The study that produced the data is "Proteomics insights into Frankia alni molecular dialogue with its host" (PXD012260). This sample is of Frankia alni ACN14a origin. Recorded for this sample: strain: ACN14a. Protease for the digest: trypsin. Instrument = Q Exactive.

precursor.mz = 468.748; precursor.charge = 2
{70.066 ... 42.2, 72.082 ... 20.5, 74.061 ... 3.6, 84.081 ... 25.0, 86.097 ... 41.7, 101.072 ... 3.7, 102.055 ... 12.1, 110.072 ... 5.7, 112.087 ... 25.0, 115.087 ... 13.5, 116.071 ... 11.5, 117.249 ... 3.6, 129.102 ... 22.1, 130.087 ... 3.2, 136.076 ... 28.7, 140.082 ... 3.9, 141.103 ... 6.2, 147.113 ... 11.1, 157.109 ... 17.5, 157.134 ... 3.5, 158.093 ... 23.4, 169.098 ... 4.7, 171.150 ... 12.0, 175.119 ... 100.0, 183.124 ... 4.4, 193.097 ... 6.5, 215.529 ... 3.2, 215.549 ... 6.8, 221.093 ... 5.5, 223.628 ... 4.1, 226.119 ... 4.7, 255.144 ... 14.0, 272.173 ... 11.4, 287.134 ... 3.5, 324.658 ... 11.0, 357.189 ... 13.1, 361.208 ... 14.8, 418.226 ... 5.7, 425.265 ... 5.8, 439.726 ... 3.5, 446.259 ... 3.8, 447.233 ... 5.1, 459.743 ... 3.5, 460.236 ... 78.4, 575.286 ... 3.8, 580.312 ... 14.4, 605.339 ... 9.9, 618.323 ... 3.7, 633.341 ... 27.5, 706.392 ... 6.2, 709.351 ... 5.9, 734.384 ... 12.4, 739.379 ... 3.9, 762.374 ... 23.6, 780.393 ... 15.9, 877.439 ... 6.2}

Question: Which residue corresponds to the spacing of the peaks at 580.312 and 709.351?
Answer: Gap: 129.039 | Match: glutamate (E) | Residue mass: 129.043

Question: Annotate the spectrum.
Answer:
  86.097 imm L/I
  102.055 imm E
  112.087 imm R-NH3
  136.076 imm Y
  157.109 y1-H2O
  158.093 y1-NH3
  175.119 y1
  287.134 y2-NH3
  357.189 b3
  459.743 prec-H2O++
  460.236 prec-NH3++
  580.312 y4
  605.339 a5
  633.341 b5
  709.351 y5
  734.384 a6
  762.374 b6
  780.393 y6

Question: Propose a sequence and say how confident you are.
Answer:
* RAELYER: near certain

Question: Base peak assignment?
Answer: The peak at m/z 175.119 comes from y1, that is, the last residue (R), charge 1+.